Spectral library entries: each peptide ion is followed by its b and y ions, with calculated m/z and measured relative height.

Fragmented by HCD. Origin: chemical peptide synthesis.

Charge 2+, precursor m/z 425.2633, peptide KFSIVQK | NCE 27
147.113 274 y1+
275.171 219 y2+
276.171 99 b2+
363.203 22 b3+
374.240 187 y3+
476.287 99 b4+
487.324 66 y4+
574.356 713 y5+
575.355 351 b5+
703.414 99 b6+
721.424 999 y6+

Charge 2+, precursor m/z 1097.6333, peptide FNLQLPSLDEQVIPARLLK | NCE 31
147.113 60 y1+
260.197 30 y2+
262.119 999 b2+
375.203 569 b3+
503.261 440 b4+
529.382 30 y4+
616.345 340 b5+
697.472 919 y6+
789.964 150 y14++
810.556 170 y7+
846.506 100 y15++
909.624 70 y8+
1037.683 90 y9+
1166.726 220 y10+
1281.753 110 y11+
1384.711 40 b12+
1394.837 50 y12+
1578.921 879 y14+
1692.005 110 y15+

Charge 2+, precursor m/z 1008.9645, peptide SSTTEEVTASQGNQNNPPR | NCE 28
175.119 40 y1+
272.172 110 y2+
369.224 999 y3+
483.267 150 y4+
506.209 50 b5+
597.310 90 y5+
635.252 170 b6+
725.369 50 y6+
734.320 180 b7+
835.368 130 b8+
839.412 110 y7+
896.433 529 y8+
906.405 90 b9+
993.437 50 b10+
1024.492 240 y9+
1111.524 699 y10+
1182.561 430 y11+
1283.609 669 y12+
1382.677 170 y13+
1511.720 50 y14+

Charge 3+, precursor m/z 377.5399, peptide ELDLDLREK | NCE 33
147.113 150 y1+
243.134 20 b2+
273.174 370 y4++
276.155 30 y2+
330.687 220 y5++
387.229 260 y6++
432.257 190 y3+
444.743 240 y7++
545.341 709 y4+
660.367 999 y5+
773.452 50 y6+
888.479 40 y7+

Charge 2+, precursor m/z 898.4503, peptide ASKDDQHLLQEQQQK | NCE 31
275.171 272 y2+
402.198 272 b4+
403.230 182 y3+
517.225 545 b5+
531.289 363 y4+
645.284 272 b6+
660.331 454 y5+
697.339 182 b12++
697.855 272 y11++
755.368 363 y12++
761.368 363 b13++
782.343 636 b7+
788.390 636 y6+
819.416 363 y13++
825.398 454 b14++
862.932 272 y14++
895.427 999 b8+
901.474 999 y7+
1008.511 726 b9+
1014.558 636 y8+
1136.569 454 b10+
1151.617 636 y9+
1265.612 363 b11+
1279.675 272 y10+
1393.671 363 b12+
1394.702 272 y11+
1509.729 182 y12+
1521.729 272 b13+

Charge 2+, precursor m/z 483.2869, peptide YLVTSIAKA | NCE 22
218.150 30 y2+
277.155 619 b2+
289.187 30 y3+
345.213 30 y7++
376.223 120 b3+
401.755 10 y8++
402.271 30 y4+
438.763 50 b8++
477.271 30 b4+
489.303 80 y5+
590.351 360 y6+
689.419 999 y7+
748.424 20 b7+
802.503 100 y8+

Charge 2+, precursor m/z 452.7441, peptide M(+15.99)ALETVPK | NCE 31
147.113 110 y1+
219.080 160 b2+
244.166 999 y2+
332.164 100 b3+
343.234 50 y3+
343.708 10 y6++
444.282 80 y4+
461.206 30 b4+
562.254 20 b5+
573.324 180 y5+
661.323 20 b6+
686.408 160 y6+
757.445 60 y7+

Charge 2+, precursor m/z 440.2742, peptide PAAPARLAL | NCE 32
132.102 50 y1+
169.097 719 b2+
203.139 20 y2+
240.134 250 b3+
282.666 20 b6++
320.711 110 y6++
356.229 10 y7++
374.727 10 b8++
472.324 20 y4+
543.361 60 y5+
564.325 10 b6+
640.414 999 y6+
711.451 799 y7+
748.446 10 b8+
782.488 899 y8+

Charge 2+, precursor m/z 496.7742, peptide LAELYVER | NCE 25
175.119 50 y1+
185.128 619 b2+
283.650 50 y4++
304.162 130 y2+
314.171 350 b3+
340.192 10 y5++
403.230 220 y3+
404.714 30 y6++
427.255 80 b4+
440.232 20 y7++
566.293 609 y4+
590.318 20 b5+
679.377 470 y5+
808.420 999 y6+
879.457 400 y7+